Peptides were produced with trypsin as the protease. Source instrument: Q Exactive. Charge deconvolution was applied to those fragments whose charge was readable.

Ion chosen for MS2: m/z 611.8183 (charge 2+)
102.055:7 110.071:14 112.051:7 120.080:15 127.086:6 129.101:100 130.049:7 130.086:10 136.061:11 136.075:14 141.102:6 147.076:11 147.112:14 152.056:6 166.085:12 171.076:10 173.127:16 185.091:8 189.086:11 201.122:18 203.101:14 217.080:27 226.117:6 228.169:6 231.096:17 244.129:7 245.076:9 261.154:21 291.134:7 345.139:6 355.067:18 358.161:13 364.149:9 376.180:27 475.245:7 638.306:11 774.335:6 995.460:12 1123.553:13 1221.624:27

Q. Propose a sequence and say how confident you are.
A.
1. VKDEIYVN(deam)GGK - 99%

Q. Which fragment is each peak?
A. y1-H2O (129.101), y4 (376.180), y3 (261.154), Y immonium (136.075), y1 (147.112), y10 (1123.553), y9 (995.460), y6 (638.306), y1-NH3 (130.086), y3-NH3 (244.129), E immonium (102.055), y5 (475.245), b2 (228.169)

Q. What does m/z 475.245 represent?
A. At m/z 475.245: y5, corresponding to the last 5 residues (VNGGK), charge 1+.